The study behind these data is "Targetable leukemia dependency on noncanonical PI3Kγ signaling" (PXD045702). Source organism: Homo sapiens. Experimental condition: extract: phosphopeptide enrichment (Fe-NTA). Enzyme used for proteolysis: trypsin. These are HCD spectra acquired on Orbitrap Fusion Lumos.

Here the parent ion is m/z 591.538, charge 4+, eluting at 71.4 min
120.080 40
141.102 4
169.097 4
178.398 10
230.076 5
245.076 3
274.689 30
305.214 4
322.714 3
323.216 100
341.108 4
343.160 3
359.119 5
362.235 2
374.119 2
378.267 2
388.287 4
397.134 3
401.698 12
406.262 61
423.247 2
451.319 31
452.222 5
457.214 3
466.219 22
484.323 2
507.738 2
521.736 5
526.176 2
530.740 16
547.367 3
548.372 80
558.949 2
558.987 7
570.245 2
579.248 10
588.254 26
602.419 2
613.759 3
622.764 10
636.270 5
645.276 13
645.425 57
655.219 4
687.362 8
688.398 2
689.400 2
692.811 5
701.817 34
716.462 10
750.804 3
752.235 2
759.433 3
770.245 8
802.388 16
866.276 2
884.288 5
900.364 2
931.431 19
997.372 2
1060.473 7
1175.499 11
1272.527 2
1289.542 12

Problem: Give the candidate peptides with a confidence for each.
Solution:
1. (tmtpro)-TPS(ph)DDEEDNLFAPPK(tmtpro) 95%
2. (tmtpro)-T(ph)PSDDEEDNLFAPPK(tmtpro) 5%
The peaks do not settle the modification site.

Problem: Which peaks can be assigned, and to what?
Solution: 120.080 is immonium F; 141.102 is internal AP-CO; 169.097 is internal AP; 230.076 is internal DN; 245.076 is internal DE; 274.689 is y(2) 2+; 305.214 is whole tag; 323.216 is y(3) 2+; 341.108 is internal EDN-H2O; 343.160 is internal DNL; 359.119 is internal EDN; 374.119 is internal DEE; 378.267 is a(1); 406.262 is b(1); 451.319 is y(1); 548.372 is y(2); 645.425 is y(3); 687.362 is b(4)-H3PO4; 716.462 is y(4); 802.388 is b(5)-H3PO4; 900.364 is b(5); 931.431 is b(6)-H3PO4; 1060.473 is b(7)-H3PO4; 1175.499 is b(8)-H3PO4; 1289.542 is b(9)-H3PO4

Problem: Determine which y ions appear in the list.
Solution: y1, y2, y3 and y4.

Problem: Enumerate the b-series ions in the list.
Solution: b1 and b5.

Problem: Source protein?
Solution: WASH complex subunit 2A (WASHC2A, Q641Q2), residues 331 to 345; number of other genes with the same peptide: 1.